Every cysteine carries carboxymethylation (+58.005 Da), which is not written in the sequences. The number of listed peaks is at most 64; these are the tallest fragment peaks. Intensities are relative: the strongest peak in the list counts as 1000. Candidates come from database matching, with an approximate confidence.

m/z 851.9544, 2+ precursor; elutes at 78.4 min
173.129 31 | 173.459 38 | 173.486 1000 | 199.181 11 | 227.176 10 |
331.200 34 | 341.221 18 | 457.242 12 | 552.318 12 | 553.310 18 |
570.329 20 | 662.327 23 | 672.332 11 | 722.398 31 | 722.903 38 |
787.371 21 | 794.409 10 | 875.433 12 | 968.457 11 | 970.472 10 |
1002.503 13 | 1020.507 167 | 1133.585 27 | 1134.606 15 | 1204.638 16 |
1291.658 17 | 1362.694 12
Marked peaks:
a2	199.181
b2	227.176
b3	341.221
b6-H2O	552.318
b6-NH3	553.310
b6	570.329
y7	794.409
y9-H2O	1002.503
y9	1020.507
y10	1133.585
y11	1204.638
y12	1291.658
y13	1362.694
Top candidate: ILNASAIPEGQFIDSK (prob. 0.90)
PTMs: none; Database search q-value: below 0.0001; Observed mass: 1701.894 Da; Residues the ladder does not order: P8-E9, G10-K16

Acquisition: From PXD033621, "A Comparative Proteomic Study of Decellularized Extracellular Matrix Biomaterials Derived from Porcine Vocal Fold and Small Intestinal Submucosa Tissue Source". Derived from Sus scrofa. enzyme=trypsin. What were the spectra measured on? Orbitrap Fusion.